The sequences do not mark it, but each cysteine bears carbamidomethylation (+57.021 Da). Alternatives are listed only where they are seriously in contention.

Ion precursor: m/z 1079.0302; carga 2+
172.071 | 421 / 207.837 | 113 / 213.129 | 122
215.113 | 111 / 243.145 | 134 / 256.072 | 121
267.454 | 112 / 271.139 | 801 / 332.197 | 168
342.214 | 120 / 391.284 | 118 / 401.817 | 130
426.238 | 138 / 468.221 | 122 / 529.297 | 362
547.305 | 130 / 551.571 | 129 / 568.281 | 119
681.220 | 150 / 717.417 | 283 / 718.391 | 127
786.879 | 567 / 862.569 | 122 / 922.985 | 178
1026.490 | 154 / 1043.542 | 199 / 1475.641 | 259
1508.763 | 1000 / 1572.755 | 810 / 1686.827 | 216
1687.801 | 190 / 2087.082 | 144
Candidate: GNVVTNPGDLM[Oxidation]YYGIDATIK
Est. probability: 90%
Modified residues: oxidation on M11 | Theoretical neutral mass: 2156.0460 Da | Backbone bonds with an ion: 6 of 19 | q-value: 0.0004 | Species: Flavobacterium johnsoniae | Precursor neutral mass: 2156.046 Da | Order not shown by the fragments: G1-N2, V4-N6, P7-M11, G14-I15, D16-K20
Fragment assignments: 1508.76 y14-64, 1572.76 y14, 271.14 b3, 786.88 y14(2+), 172.07 b2, 529.30 y5-18, 717.42 y7, 1043.54 y9, 243.15 a3, 547.31 y5

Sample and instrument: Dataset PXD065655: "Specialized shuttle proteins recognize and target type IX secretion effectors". Biological source: Flavobacterium johnsoniae. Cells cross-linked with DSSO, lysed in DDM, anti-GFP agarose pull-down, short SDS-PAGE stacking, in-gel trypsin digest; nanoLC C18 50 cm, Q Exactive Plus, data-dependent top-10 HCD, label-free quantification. Experimental condition: strain: CJ1827 (streptomycin-resistant derivative of ATCC 17061); material: cell lysate; medium: Casitone Yeast Extract (CYE); extract: anti-GFP co-immunoprecipitation after DSSO cross-linking. Digestion was done with trypsin. Acquisition was done on Q Exactive Plus. Fragments with a clear isotope pattern were recalculated as singly charged ions.